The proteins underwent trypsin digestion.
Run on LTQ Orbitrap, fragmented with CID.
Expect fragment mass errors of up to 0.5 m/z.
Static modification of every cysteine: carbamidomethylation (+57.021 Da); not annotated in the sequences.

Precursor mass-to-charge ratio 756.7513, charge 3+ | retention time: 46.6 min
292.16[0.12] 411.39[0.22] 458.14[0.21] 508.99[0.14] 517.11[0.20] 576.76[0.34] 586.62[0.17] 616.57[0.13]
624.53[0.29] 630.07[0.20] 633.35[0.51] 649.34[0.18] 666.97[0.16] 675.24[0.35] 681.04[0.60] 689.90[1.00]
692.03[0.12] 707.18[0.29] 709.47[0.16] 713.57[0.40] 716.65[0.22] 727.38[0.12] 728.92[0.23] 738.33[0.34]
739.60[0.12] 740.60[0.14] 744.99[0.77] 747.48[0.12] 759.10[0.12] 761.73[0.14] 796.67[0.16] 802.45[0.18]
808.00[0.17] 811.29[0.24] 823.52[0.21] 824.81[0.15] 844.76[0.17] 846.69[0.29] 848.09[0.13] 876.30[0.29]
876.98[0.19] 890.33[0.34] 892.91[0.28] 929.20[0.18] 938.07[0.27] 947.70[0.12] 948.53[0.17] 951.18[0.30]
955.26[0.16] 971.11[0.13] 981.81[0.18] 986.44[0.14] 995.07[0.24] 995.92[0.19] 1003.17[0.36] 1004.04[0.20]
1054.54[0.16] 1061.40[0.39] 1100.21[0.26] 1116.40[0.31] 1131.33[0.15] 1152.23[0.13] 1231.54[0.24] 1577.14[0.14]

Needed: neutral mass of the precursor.
M = (m/z − 1.00728) × 3 = 2267.232 Da.

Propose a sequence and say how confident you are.
1. AGVKKAEHTDDIIELMGTVLK [very strong, 99%]

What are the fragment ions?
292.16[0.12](n/a) 411.39[0.22](b8(2+)) 458.14[0.21](n/a) 508.99[0.14](n/a) 517.11[0.20](y5) 576.76[0.34](b11(2+)) 586.62[0.17](n/a) 616.57[0.13](y11(2+))
624.53[0.29](n/a) 630.07[0.20](n/a) 633.35[0.51](b12(2+)) 649.34[0.18](n/a) 666.97[0.16](n/a) 675.24[0.35](n/a) 681.04[0.60](n/a) 689.90[1.00](b13(2+))
692.03[0.12](n/a) 707.18[0.29](n/a) 709.47[0.16](n/a) 713.57[0.40](n/a) 716.65[0.22](n/a) 727.38[0.12](n/a) 728.92[0.23](n/a) 738.33[0.34](n/a)
739.60[0.12](n/a) 740.60[0.14](n/a) 744.99[0.77](n/a) 747.48[0.12](n/a) 759.10[0.12](n/a) 761.73[0.14](n/a) 796.67[0.16](n/a) 802.45[0.18](n/a)
808.00[0.17](n/a) 811.29[0.24](b15(2+)) 823.52[0.21](n/a) 824.81[0.15](n/a) 844.76[0.17](n/a) 846.69[0.29](n/a) 848.09[0.13](n/a) 876.30[0.29](b16(2+))
876.98[0.19](n/a) 890.33[0.34](y8) 892.91[0.28](y16(2+)) 929.20[0.18](n/a) 938.07[0.27](n/a) 947.70[0.12](n/a) 948.53[0.17](n/a) 951.18[0.30](n/a)
955.26[0.16](b18(2+)) 971.11[0.13](n/a) 981.81[0.18](n/a) 986.44[0.14](y9-NH3) 995.07[0.24](n/a) 995.92[0.19](n/a) 1003.17[0.36](y9) 1004.04[0.20](y9+i)
1054.54[0.16](n/a) 1061.40[0.39](b20(2+)) 1100.21[0.26](n/a) 1116.40[0.31](y10) 1131.33[0.15](n/a) 1152.23[0.13](b11) 1231.54[0.24](y11) 1577.14[0.14](n/a)

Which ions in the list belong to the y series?
y5, y8, y9, y10, y11 and y16.

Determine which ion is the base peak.
The signal at m/z 689.90 corresponds to b13(2+), namely the first 13 residues (AGVKKAEHTDDII), charge 2+.

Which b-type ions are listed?
b8, b11, b12, b13, b15, b16, b18 and b20.